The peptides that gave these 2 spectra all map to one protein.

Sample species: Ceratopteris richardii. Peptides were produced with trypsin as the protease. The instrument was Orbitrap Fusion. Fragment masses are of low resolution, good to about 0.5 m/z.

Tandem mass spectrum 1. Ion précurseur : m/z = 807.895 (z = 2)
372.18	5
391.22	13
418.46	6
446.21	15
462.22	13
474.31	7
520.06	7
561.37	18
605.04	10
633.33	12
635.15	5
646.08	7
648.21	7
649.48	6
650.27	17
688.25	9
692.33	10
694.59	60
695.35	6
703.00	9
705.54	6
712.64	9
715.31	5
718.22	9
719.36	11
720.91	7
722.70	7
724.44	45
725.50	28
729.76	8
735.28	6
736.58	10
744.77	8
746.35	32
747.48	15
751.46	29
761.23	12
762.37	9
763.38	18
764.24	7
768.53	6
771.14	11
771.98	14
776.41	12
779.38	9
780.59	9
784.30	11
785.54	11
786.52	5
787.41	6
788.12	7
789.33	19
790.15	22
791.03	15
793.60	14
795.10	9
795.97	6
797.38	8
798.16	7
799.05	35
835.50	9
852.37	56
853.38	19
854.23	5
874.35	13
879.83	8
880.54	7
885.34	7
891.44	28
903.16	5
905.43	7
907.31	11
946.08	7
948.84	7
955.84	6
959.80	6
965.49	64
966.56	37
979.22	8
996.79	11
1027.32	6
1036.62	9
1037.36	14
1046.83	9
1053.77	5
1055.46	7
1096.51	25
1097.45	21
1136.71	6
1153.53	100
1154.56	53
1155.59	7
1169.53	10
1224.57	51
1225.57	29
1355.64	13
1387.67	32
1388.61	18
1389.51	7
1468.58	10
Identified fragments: 446.21 [y4], 561.37 [y5 +D], 724.44 [y6 +Y], 852.37 [y7 +Q], 965.49 [y8 +L], 1096.51 [y9 +M], 1153.53 [y10 +G], 1224.57 [y11 +A], 1387.67 [y12 +Y], 694.59 [y12++], 751.46 [y13++ +N], 391.22 [b3 +INY], 462.22 [b4 +A], 650.27 [b6 +GM], 763.38 [b7 +L], 891.44 [b8 +Q], 1169.53 [b10 +YD], 1355.64 [b12 +GE], 1468.58 [b13 +L], 372.18 [y3-NH3], 633.33 [b6-NH3], 746.35 [b7-NH3], 874.35 [b8-NH3], 799.05 [precursor-H2O++], 747.48 [b7-NH3 isotope], 764.24 [b7 isotope], 853.38 [y7 isotope], 966.56 [y8 isotope], 1097.45 [y9 isotope], 1154.56 [y10 isotope], 1225.57 [y11 isotope], 1388.61 [y12 isotope]
Candidate: INYAGMLQYDGELK, 0.99

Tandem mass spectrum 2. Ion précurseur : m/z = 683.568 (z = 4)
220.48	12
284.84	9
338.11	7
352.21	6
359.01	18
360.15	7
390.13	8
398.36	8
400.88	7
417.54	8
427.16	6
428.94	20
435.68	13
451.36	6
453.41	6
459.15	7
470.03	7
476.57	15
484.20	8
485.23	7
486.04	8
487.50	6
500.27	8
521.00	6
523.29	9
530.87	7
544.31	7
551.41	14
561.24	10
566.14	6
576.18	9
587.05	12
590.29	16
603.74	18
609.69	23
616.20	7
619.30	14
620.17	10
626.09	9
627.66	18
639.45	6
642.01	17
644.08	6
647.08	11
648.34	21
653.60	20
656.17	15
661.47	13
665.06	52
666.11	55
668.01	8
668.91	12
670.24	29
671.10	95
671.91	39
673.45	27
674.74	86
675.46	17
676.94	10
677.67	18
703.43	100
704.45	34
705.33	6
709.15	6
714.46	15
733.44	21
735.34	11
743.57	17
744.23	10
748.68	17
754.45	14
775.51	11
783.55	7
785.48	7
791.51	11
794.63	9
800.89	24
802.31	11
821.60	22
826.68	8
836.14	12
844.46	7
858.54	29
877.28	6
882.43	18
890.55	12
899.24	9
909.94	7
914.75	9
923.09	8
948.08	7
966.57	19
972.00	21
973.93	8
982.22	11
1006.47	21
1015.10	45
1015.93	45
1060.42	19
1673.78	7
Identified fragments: 544.31 [y6], 398.36 [y8++ +HN], 670.24 [y14++], 743.57 [y15++ +M(ox)], 800.89 [y16++ +D], 858.54 [y17++ +D], 923.09 [y18++ +E], 966.57 [y19++ +S], 1015.10 [y20++ +P], 590.29 [b7], 703.43 [b8 +L], 352.21 [b8++], 400.88 [b9++ +P], 826.68 [b17++], 791.51 [b24+++], 671.10 [y20-H2O+++], 704.45 [b8 isotope]
Candidate: AHGPAVGLPSEDDM(ox)GNSEVGHNALGAGR, 0.99

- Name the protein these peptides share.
  phosphoglycerate mutase (2,3-diphosphoglycerate-independent) (KP509_03G047400, A0A8T2V3S1).

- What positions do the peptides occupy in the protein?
  AHGPAVGLPSEDDMGNSEVGHNALGAGR (66-93), INYAGMLQYDGELK (315-328).

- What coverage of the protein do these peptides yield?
  Sequence coverage is 7% (42 of 562 residues).